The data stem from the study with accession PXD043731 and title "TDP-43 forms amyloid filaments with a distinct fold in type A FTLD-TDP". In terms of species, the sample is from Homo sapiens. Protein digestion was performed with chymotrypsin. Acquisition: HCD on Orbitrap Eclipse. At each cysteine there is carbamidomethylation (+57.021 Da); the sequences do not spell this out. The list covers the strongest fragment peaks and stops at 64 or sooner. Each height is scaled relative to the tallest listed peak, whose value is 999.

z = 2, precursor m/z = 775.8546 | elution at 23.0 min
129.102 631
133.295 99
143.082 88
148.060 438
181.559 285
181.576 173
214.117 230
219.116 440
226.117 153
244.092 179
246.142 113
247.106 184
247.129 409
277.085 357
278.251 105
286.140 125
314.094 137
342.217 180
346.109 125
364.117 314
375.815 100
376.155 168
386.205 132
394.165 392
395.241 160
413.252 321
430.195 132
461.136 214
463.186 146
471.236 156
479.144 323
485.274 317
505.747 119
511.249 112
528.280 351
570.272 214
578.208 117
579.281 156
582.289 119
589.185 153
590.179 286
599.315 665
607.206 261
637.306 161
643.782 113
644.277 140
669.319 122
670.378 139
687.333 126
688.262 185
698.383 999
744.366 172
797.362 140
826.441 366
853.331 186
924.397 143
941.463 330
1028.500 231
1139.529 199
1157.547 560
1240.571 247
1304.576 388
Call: VNKADAVQDSEM(ox)VE
Chance of being right: 99%
Could also be: none
Chemical formula: C62H103N17O27S
Theoretical neutral mass: 1549.6930 Da
Precursor error: +1.1 ppm
Bond coverage: 12 of 13
From protein: Elongation factor Tu, mitochondrial (TUFM, P49411)
Species: Homo sapiens
Order not fixed by the main ion series: V1-N2
Annotation: y1 148.060, b2 214.117, internal-QD 244.092, y2 247.129, internal-EM(ox) 277.085, internal-DAV 286.140, b3 342.217, internal-SEM(ox)-18 346.109, internal-SEM(ox) 364.117, y3-18 376.155, internal-KADA 386.205, y3 394.165, b4-18 395.241, b4 413.252, internal-VQDS 430.195, internal-SEM(ox)V 463.186, b9^2 471.236, internal-DSEM(ox) 479.144, b10-18^2 505.747, b5-17 511.249, b5 528.280, b11-18^2 570.272, b11^2 579.281, b6-17 582.289, b6 599.315, b12-18^2 643.782, b12-17^2 644.277, b7 698.383, b8 826.441, y7 853.331, b9 941.463, b10 1028.500, b11-18 1139.529, b11 1157.547, b12 1304.576